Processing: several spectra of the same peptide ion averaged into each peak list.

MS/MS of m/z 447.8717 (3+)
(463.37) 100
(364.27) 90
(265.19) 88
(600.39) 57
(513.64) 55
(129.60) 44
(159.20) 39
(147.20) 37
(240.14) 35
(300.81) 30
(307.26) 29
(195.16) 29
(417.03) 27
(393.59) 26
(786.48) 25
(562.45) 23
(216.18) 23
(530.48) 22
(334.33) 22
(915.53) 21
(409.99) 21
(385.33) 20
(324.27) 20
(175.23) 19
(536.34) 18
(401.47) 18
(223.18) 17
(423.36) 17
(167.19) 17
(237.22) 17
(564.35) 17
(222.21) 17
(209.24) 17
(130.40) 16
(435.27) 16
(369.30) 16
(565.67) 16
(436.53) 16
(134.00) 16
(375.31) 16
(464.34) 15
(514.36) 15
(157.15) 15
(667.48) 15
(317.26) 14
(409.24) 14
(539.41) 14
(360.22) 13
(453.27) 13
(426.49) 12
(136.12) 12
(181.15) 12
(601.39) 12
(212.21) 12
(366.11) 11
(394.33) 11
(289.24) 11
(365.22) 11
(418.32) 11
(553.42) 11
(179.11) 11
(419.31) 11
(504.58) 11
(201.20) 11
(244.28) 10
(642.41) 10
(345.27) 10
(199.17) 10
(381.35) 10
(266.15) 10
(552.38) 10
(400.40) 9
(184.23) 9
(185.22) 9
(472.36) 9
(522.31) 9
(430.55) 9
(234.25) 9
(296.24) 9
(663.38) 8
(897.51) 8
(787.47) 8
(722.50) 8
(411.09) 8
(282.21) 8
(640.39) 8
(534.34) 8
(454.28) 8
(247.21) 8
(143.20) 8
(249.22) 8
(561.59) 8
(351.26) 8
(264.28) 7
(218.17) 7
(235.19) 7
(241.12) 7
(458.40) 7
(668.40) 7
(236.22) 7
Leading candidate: NPSQEWHVGC[Carbamidomethyl]K
Probability correct: 99%
Modified residues: carbamidomethylation on C10
Elemental formula: C57H84N18O18S
Monoisotopic mass: 1340.5932 Da
Explained intensity: 32%
Cleavages seen: 9 of 10
Order taken from the database: N1-P2
Peak labels: 147.20: y1 | 159.20: W immonium | 184.23: a2 | 195.16: b2-17 | 212.21: b2 | 282.21: b3-17 | 289.24: y2-18 | 300.81: y5^2 | 307.26: y2 | 364.27: y3 | 365.22: y3 M+1 | 409.24: b4-18 | 458.40: y7^2 | 463.37: y4 | 464.34: y4 M+1 | 522.31: y8^2 | 600.39: y5 | 601.39: y5 M+1 | 786.48: y6 | 787.47: y6 M+1 | 915.53: y7

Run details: The biological material was derived from Zea mays. Frag. method: HCD. Expect fragment mass errors of up to 0.5 m/z.